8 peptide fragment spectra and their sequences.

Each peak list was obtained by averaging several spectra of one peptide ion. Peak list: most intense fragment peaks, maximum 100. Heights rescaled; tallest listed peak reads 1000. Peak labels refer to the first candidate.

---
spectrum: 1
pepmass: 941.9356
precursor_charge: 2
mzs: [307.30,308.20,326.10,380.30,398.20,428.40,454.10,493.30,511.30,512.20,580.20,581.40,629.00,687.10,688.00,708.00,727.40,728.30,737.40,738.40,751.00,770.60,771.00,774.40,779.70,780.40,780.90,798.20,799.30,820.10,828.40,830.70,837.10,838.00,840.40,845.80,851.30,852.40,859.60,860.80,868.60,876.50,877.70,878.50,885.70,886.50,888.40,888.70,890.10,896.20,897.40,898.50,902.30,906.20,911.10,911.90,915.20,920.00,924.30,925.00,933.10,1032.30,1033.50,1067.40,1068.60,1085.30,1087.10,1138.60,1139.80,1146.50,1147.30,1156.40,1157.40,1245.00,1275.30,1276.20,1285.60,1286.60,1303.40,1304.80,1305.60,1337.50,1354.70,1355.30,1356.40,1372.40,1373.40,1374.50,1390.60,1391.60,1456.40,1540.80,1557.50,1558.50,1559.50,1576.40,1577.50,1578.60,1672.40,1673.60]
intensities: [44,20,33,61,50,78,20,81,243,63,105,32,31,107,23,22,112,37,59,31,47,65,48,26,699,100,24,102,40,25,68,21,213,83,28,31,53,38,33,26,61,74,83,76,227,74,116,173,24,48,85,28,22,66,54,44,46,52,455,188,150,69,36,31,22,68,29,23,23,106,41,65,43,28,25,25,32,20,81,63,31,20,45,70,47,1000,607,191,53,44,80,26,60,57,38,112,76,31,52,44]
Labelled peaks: y2 at 307.30, y5 at 580.20, y6 at 727.40, y7 at 798.20, y9 at 1032.30, y10 at 1146.50, y12 at 1372.40, y14(2+) at 779.70, y15(2+) at 837.10, y16(2+) at 885.70, b3 at 326.10, b5 at 511.30, b7 at 737.40, b8 at 851.30, b11 at 1156.40, b12 at 1303.40, b13 at 1390.60, b15 at 1576.40, b10-18 at 1067.40, b11-18 at 1138.60, b12-18 at 1285.60, y4 or b5-18 at 493.30, y12(2+) or b13-18(2+) at 687.10, precursor-18(2+) at 933.10, b5 isotope at 512.20, y6 isotope at 728.30, b7 isotope at 738.40, y7 isotope at 799.30, y9 isotope at 1033.50, y10 isotope at 1147.30, b11 isotope at 1157.40, y12 isotope at 1373.40, b13 isotope at 1391.60, b15 isotope at 1577.50
Sequence: IPDGKPENSFAFSGEC[+57.0215]K (prob. 99%)
Molecular formula: C82H123N21O28S

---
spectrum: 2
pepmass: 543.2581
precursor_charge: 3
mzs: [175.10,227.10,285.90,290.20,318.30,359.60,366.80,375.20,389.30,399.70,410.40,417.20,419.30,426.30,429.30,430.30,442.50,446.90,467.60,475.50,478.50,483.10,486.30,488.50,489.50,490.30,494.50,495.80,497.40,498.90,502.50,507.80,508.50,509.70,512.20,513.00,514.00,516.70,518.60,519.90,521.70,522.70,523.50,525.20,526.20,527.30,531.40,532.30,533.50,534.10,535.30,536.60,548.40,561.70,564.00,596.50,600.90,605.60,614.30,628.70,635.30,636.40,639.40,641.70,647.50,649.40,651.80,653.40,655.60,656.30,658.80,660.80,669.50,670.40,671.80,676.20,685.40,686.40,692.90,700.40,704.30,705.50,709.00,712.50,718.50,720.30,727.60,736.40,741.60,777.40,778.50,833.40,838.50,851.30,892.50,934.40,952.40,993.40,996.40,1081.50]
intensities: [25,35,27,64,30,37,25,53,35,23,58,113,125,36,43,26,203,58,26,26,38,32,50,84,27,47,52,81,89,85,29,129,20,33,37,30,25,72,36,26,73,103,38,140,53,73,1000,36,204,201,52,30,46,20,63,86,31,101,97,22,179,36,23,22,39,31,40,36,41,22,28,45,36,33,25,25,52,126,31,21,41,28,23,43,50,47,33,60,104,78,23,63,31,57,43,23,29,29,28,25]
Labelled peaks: y1 at 175.10, y2 at 290.20, y3 at 419.30, y4 at 548.40, y5 at 635.30, y6 at 736.40, y7 at 851.30, y8(2+) at 507.80, b4 at 410.40, b6 at 614.30, b7 at 777.40, b8 at 892.50, b9(2+) at 497.40, b11(2+) at 605.60, y7-18(2+) at 417.20, y8-18(2+) at 498.90, y13-18(2+) at 741.60, b9-18(2+) at 488.50, y4-17 or b10-18(2+) at 531.40, b11-18(2+) or b6-18 at 596.50, y5 isotope at 636.40, b7 isotope at 778.50
Sequence: KPAIGFYDTSEEDR (prob. 99%)
Molecular formula: C71H106N18O26

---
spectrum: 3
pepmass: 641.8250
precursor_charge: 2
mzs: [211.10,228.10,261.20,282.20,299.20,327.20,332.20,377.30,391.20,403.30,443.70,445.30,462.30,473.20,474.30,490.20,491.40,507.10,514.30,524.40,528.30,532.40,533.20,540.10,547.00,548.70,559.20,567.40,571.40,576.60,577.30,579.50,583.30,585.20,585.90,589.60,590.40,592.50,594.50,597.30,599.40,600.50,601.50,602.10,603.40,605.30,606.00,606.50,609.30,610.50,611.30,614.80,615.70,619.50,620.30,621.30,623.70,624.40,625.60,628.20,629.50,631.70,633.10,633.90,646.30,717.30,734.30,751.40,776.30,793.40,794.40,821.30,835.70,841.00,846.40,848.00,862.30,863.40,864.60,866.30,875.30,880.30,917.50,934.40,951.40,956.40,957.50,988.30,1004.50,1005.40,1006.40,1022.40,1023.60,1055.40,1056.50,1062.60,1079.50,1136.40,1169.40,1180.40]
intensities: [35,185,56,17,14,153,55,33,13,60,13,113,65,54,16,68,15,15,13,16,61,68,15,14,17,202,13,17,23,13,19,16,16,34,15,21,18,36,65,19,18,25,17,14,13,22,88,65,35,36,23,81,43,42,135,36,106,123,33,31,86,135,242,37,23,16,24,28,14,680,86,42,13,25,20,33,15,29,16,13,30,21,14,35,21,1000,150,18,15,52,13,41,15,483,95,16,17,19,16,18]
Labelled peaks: y3 at 261.20, y4 at 332.20, y5 at 403.30, y6 at 532.40, y7 at 646.30, y8 at 793.40, y9 at 956.40, y10 at 1055.40, y10(2+) at 528.30, b2 at 228.10, b3 at 327.20, b4 at 490.20, b6 at 751.40, b7 at 880.30, b8 at 951.40, b9 at 1022.40, y7-18 at 628.20, b2-17 at 211.10, b4-17 at 473.20, b5-17 at 620.30, b6-17 at 734.30, b7-17 at 863.40, b8-17 at 934.40, b9-17 at 1005.40, a4 at 462.30, a5 at 609.30, precursor-18(2+) at 633.10, b4-17 isotope at 474.30, b4 isotope at 491.40, b5-17 isotope at 621.30, y8 isotope at 794.40, b7-17 isotope at 864.60, y9 isotope at 957.50, b9-17 isotope at 1006.40, b9 isotope at 1023.60, y10 isotope at 1056.50
Sequence: LNVYFNEAAGGK (prob. 99%)
Molecular formula: C58H87N15O18

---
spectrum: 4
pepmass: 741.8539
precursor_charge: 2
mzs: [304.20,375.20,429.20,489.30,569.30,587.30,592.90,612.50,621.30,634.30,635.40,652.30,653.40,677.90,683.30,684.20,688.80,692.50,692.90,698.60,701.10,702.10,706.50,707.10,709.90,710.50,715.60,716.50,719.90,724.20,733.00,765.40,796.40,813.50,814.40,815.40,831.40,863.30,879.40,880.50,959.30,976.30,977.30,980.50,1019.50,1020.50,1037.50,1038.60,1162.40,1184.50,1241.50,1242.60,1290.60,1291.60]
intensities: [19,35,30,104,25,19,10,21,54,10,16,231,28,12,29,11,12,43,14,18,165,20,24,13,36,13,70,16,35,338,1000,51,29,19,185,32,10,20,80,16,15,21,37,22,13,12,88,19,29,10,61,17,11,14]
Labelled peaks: y2 at 304.20, y3 at 375.20, y4 at 489.30, y5 at 652.30, y6 at 765.40, y7 at 879.40, y8 at 980.50, y9 at 1037.50, y11 at 1241.50, y11(2+) at 621.30, b8 at 831.40, b4-17 at 429.20, b8-17 at 814.40, b9-17 at 977.30, b11-17 at 1162.40, precursor-18(2+) at 733.00, y5 isotope at 653.40, b8-17 isotope at 815.40, y7 isotope at 880.50, y9 isotope at 1038.60, y11 isotope at 1242.60
Sequence: QLGM[+15.9949]GTNIYNAER (prob. 99%)
Molecular formula: C61H99N19O22S

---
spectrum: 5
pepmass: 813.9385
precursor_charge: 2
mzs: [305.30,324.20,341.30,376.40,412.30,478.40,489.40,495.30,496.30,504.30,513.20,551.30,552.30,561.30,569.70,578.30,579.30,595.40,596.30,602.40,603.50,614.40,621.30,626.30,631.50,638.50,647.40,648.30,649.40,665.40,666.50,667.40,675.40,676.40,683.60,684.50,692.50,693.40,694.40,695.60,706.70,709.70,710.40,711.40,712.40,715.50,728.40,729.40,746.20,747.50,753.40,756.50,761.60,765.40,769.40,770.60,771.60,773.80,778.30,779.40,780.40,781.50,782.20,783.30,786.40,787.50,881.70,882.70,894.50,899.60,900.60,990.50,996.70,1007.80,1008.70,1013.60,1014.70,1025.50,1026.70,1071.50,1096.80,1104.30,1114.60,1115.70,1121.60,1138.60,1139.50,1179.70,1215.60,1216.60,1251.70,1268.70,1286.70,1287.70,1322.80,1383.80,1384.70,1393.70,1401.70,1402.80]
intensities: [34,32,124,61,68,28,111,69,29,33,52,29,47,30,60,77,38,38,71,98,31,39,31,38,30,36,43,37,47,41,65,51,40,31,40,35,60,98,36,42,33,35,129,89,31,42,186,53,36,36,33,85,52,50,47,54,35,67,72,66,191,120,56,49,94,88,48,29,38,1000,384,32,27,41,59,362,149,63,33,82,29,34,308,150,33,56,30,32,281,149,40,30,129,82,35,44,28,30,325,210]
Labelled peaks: y3 at 305.30, y4 at 376.40, y5 at 489.40, y6 at 602.40, y7 at 715.50, y9 at 899.60, y10 at 1013.60, y11 at 1114.60, y12 at 1215.60, y13 at 1286.70, y14 at 1401.70, b3 at 341.30, b4 at 412.30, b5 at 513.20, b6 at 614.40, b7 at 728.40, b10 at 1025.50, b11 at 1138.60, b12 at 1251.70, b13 at 1322.80, b14 at 1393.70, y13-18 at 1268.70, y14-18 at 1383.80, y15-18(2+) at 756.50, b3-17 at 324.20, b5-18 at 495.30, b6-18 at 596.30, b7-18 at 710.40, b9-18 at 894.50, b11-17 at 1121.60, y6 isotope at 603.50, b7 isotope at 729.40, y9 isotope at 900.60, y10 isotope at 1014.70, b10 isotope at 1026.70, y11 isotope at 1115.70, b11 isotope at 1139.50, y12 isotope at 1216.60, y13 isotope at 1287.70, y14 isotope at 1402.80
Sequence: PQDATTNPSLILAASK (prob. 99%)
Molecular formula: C70H119N19O25

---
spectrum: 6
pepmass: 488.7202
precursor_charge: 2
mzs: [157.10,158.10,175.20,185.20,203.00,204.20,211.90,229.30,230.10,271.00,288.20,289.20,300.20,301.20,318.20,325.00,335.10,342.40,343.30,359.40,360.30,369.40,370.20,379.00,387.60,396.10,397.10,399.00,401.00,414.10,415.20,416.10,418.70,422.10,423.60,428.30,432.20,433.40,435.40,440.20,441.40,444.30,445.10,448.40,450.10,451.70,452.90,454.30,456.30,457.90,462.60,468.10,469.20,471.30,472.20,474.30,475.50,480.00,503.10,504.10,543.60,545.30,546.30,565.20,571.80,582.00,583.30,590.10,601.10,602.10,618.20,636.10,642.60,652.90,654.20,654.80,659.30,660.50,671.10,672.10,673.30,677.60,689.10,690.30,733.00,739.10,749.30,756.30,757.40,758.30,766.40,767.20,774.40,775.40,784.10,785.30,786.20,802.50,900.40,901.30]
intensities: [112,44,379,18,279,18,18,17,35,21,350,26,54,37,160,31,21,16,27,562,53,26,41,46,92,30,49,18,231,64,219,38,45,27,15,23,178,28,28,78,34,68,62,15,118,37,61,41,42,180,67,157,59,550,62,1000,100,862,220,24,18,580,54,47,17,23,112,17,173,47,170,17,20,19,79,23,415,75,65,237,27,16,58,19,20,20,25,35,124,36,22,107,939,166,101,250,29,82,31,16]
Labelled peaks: y1 at 175.20, y2 at 288.20, y3 at 359.40, y4 at 474.30, y5 at 545.30, y6 at 659.30, y7 at 774.40, y7(2+) at 387.60, b2 at 203.00, b3 at 318.20, b4 at 432.20, b5 at 503.10, b6 at 618.20, b7 at 689.10, b8 at 802.50, y1-18 at 157.10, y4-18 at 456.30, y7-18 at 756.30, y7-17 at 757.40, b3-18 at 300.20, b4-18 at 414.10, b4-17 at 415.20, b6-17 at 601.10, b7-17 at 672.10, b8-17 at 785.30, precursor-18(2+) at 480.00, y3 isotope at 360.30, b4-17 isotope at 416.10, b4 isotope at 433.40, b5 isotope at 504.10, y5 isotope at 546.30, b6-17 isotope at 602.10, y7-17 isotope at 758.30, y7 isotope at 775.40, b8-17 isotope at 786.20
Sequence: SDDNADALR (prob. 99%)
Molecular formula: C37H61N13O18

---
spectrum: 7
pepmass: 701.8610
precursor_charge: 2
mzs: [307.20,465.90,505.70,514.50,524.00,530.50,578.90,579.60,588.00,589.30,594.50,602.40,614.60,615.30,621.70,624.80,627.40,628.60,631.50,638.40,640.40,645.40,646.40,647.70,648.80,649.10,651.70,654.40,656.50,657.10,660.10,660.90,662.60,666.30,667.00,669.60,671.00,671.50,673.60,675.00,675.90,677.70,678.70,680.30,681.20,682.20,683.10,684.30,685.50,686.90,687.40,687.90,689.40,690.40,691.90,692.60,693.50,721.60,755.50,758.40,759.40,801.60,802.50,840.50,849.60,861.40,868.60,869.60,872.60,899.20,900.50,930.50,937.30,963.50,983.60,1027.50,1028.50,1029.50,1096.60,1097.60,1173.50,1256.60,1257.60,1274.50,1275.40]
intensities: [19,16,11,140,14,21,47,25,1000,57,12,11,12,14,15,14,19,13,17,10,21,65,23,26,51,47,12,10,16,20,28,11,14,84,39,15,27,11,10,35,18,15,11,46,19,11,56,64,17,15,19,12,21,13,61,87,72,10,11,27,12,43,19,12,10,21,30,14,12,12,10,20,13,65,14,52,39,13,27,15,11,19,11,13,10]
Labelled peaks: y6 at 645.40, y7 at 801.60, y8 at 930.50, y9 at 1027.50, y9(2+) at 514.50, y10(2+) at 588.00, b6 at 758.40, b10 at 1096.60, precursor-18(2+) at 692.60, y6 isotope at 646.40, b6 isotope at 759.40, y7 isotope at 802.50, y9 isotope at 1028.50, b10 isotope at 1097.60
Sequence: LDFPERPGALC[+57.0215]K (prob. 99%)
Molecular formula: C62H99N17O18S

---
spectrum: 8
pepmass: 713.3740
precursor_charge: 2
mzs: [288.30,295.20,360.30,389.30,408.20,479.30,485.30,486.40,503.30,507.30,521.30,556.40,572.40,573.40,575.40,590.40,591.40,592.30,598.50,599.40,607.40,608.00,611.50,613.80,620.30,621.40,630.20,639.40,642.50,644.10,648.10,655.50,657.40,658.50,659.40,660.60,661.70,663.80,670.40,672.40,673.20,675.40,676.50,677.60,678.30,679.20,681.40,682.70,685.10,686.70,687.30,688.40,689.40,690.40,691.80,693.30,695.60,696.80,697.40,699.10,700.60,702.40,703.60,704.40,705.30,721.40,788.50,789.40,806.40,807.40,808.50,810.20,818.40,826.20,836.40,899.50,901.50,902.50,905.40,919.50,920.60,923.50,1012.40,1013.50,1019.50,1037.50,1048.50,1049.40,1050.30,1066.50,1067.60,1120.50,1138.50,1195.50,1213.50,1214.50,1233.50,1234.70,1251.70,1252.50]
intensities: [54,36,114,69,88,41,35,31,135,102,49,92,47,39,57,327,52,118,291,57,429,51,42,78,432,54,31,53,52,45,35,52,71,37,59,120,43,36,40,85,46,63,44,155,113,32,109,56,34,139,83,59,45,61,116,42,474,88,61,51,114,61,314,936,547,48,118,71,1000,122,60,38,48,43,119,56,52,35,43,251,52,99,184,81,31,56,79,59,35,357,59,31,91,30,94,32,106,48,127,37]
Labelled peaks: y2 at 288.30, y3 at 389.30, y4 at 503.30, y5 at 590.40, y7 at 806.40, y8 at 919.50, y9 at 1066.50, y10 at 1213.50, y10(2+) at 607.40, b3 at 360.30, b4 at 507.30, b5 at 620.30, b6 at 721.40, b7 at 836.40, b8 at 923.50, b9 at 1037.50, b10 at 1138.50, b11 at 1251.70, y4-18 at 485.30, y5-18 at 572.40, y6-18 at 687.30, y8-18 at 901.50, y9-18 at 1048.50, y10-18 at 1195.50, y10-18(2+) at 598.50, b7-18 at 818.40, b8-18 at 905.40, b9-18 at 1019.50, b10-18 at 1120.50, b11-18 at 1233.50, a4 at 479.30, a5 at 592.30, precursor-18(2+) at 704.40, y5 isotope at 591.40, b5 isotope at 621.40, y7 isotope at 807.40, y8 isotope at 920.60, y9-18 isotope at 1049.40, y9 isotope at 1067.60, y10 isotope at 1214.50, b11 isotope at 1252.50
Sequence: LVM[+15.9949]FLTDSNTIR (prob. 99%)
Molecular formula: C62H104N16O20S

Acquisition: Species sampled: Schizosaccharomyces pombe. The method of fragmentation was CID. MS2 resolution: low (0.5 m/z tolerance).